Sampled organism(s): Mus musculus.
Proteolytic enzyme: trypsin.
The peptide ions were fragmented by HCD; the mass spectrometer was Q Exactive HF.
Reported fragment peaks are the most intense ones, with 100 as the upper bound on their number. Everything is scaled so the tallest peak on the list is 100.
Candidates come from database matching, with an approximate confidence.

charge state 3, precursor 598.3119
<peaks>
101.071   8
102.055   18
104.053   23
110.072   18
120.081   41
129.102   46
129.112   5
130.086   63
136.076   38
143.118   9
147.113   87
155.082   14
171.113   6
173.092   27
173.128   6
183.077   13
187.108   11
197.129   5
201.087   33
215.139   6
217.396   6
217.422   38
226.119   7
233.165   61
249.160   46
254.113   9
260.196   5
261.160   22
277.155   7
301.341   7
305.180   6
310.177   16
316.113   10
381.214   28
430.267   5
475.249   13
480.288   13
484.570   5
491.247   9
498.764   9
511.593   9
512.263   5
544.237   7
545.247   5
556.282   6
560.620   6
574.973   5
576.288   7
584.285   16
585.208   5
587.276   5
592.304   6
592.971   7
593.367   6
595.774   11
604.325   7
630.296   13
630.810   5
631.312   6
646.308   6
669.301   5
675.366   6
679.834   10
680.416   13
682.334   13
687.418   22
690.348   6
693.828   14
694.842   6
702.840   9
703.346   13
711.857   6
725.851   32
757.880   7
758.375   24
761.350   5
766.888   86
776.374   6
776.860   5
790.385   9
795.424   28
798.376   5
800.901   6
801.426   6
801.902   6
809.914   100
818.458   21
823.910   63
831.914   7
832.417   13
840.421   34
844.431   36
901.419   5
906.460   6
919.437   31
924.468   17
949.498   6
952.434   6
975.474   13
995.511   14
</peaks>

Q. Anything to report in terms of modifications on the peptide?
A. Nope.

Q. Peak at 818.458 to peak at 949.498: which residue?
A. Measured gap 131.040 versus residue mass 131.040: a match to methionine (M).

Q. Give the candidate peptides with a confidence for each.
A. IFPRGSGEMMTRSPVK, very high, 99%

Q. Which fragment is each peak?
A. 102.055 E immonium, 104.053 M immonium, 120.081 F immonium, 129.102 y1-H2O, 129.112 R immonium, 130.086 y1-NH3, 147.113 y1, 197.129 internal-PV, 233.165 a2, 261.160 b2, 430.267 y4, 475.249 y8^2, 511.593 y14^3, 545.247 b10-NH3^2, 560.620 y15^3, 592.304 precursor-H2O^3, 595.774 b11-NH3^2, 631.312 y12-H2O^2, 682.334 b12^2, 687.418 y6, 725.851 b13^2, 757.880 y14-H2O^2, 758.375 y14-NH3^2, 766.888 y14^2, 801.426 y7-NH3, 818.458 y7, 823.910 b15^2, 831.914 y15-NH3^2, 832.417 y15-NH3^2 13C, 840.421 y15^2, 844.431 b8, 949.498 y8, 975.474 b9